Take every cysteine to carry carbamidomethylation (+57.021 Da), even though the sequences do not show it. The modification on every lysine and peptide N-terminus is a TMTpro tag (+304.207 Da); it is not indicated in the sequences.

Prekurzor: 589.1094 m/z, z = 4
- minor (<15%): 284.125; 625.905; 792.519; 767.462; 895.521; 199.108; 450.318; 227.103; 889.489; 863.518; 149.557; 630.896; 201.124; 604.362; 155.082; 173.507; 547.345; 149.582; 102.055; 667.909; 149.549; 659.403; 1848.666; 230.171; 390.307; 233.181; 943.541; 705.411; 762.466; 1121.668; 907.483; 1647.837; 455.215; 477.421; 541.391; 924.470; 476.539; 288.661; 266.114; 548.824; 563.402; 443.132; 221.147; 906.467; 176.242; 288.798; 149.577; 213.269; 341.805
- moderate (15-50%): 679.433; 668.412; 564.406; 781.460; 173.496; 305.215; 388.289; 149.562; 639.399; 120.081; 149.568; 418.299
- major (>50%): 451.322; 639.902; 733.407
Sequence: IEGELKGPELDLK (secure, 99%)
Modifications: only the fixed ones | Elemental formula: C88[13C]21H184N18[15N]6O31 | Error: -0.0 ppm | Matched intensity: 62% | Bonds covered: 10 of 12 | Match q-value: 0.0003
Peak assignments:
102.055 Imm-E
155.082 internal GP
199.108 internal PE-28
227.103 internal PE
266.114 internal GPE-18
284.125 internal GPE
305.215 whole tag
390.307 a1
418.299 b1
451.322 y1
455.215 internal PELD
547.345 b2
564.406 y2
604.362 b3
630.896 b6-18^2+
639.902 b6^2+
659.403 b7-18^2+
668.412 b7^2+
679.433 y3
705.411 a4
733.407 b4
781.460 b9^2+
792.519 y4
895.521 b11^2+
943.541 b12-17^2+

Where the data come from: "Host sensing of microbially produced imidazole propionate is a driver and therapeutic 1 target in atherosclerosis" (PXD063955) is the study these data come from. The sample was obtained from Mus musculus. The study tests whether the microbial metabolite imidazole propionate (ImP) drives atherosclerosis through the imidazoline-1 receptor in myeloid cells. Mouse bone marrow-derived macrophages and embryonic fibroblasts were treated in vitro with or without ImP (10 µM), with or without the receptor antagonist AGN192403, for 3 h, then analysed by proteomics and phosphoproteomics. Digestion was done with trypsin. Instrument used: Orbitrap Fusion. Fragmentation used: HCD.